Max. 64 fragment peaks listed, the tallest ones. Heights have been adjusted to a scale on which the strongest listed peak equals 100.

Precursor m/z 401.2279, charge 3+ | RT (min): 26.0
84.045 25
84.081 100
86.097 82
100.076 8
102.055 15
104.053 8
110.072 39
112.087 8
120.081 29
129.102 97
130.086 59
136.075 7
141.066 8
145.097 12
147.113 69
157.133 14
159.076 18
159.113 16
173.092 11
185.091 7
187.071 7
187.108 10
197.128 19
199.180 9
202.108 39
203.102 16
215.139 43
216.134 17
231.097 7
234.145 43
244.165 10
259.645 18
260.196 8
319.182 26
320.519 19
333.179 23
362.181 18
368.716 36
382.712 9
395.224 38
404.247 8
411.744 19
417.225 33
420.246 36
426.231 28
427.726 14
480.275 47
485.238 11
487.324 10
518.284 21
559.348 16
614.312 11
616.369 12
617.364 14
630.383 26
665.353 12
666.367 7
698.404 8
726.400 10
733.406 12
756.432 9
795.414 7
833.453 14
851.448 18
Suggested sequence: ELHRFVSVSK
Confidence in the match: high, 99%
Lower-ranked matches: none
Modifications: none
Elemental formula: C54H88N16O15
Monoisotopic mass: 1200.6615 Da
Precursor mass error: +0.3 ppm
Matched intensity: 66%
Bond coverage: 5 of 9
Protein match: Protein YIF1A (YIF1A, O95070)
Residues: 81-90
Order not fixed by the main ion series: E1-L2, R4-V6, S7-V8
Ion assignments:
84.045 25 imm. E-H2O
84.081 100 imm. K-NH3
86.097 82 imm. L/I
100.076 8 n/a
102.055 15 a1
104.053 8 n/a
110.072 39 imm. H
112.087 8 imm. R-NH3
120.081 29 imm. F
129.102 97 y1-H2O
130.086 59 y1-NH3
136.075 7 n/a
141.066 8 n/a
145.097 12 n/a
147.113 69 y1
157.133 14 n/a
159.076 18 n/a
159.113 16 int. VS-CO
173.092 11 n/a
185.091 7 n/a
187.071 7 n/a
187.108 10 int. VS
197.128 19 n/a
199.180 9 n/a
202.108 39 n/a
203.102 16 n/a
215.139 43 a2
216.134 17 y2-H2O
231.097 7 n/a
234.145 43 y2
244.165 10 n/a
259.645 18 b4-H2O++
260.196 8 n/a
319.182 26 n/a
320.519 19 y8+++
333.179 23 b5-H2O++
362.181 18 b3-H2O
368.716 36 n/a
382.712 9 b6-H2O++
395.224 38 precursor-H2O+++
404.247 8 n/a
411.744 19 y7++
417.225 33 n/a
420.246 36 y4
426.231 28 b7-H2O++
427.726 14 n/a
480.275 47 y8++
485.238 11 n/a
487.324 10 n/a
518.284 21 b4-H2O
559.348 16 n/a
614.312 11 n/a
616.369 12 n/a
617.364 14 n/a
630.383 26 n/a
665.353 12 b5-H2O
666.367 7 n/a
698.404 8 n/a
726.400 10 n/a
733.406 12 n/a
756.432 9 n/a
795.414 7 n/a
833.453 14 n/a
851.448 18 b7-H2O

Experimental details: This one is from Homo sapiens. The proteins were cleaved with trypsin. Fragmentation: HCD.